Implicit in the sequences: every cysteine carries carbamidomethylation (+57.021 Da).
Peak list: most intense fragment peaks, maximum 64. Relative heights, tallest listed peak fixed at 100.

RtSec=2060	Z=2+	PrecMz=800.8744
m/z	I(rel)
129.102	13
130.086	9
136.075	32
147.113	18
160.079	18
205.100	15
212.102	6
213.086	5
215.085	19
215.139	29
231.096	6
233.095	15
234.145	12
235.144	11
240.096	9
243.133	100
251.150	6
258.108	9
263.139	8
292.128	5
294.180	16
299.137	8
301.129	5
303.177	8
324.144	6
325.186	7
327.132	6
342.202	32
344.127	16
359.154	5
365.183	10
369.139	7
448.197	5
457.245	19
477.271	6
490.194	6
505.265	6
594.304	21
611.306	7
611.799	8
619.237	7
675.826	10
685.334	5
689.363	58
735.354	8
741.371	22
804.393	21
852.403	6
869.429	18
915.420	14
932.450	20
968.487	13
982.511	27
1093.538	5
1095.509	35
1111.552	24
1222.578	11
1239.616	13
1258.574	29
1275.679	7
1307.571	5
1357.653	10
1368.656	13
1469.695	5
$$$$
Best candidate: MTEQELQFHYFK
How sure: 99%
Modifications: none
Formula: C74H105N17O21S
Theoretical neutral mass: 1599.7392 Da
Intensity explained: 42%
Backbone bonds with an ion: 11 of 11
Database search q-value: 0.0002
Precursor neutral mass: 1599.734 Da
Order taken from the database: none
What each peak is:
129.102	y1-H2O
130.086	y1-NH3
136.075	immonium Y
147.113	y1
205.100	a2
215.085	b2-H2O
233.095	b2
294.180	y2
344.127	b3-H2O
359.154	internal TEQ
448.197	internal FHY
457.245	y3
490.194	b4
594.304	y4
611.306	y9-H2O 2+
611.799	y9-NH3 2+
619.237	b5
675.826	y10-H2O 2+
735.354	y11 2+
741.371	y5
852.403	y6-NH3
869.429	y6
982.511	y7
1093.538	y8-H2O
1111.552	y8
1222.578	y9-NH3
1239.616	y9
1307.571	b10
1368.656	y10
1469.695	y11
Likely interfering peptide: LEVYYQDPNLMSK, 2+, precursor 800.39. Ions: y2 234.145, b2 243.133, b3 342.202, y3 365.183, b4 505.265, y6 689.363, y7 804.393, y8 932.450, y9 1095.509, y10 1258.574

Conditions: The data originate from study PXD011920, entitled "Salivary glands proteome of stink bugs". Sample details: material: salivary glands (mature females); extract: soluble protein, trypsin digest. Protein digestion was performed with trypsin. Note that the instrument was Q Exactive Plus.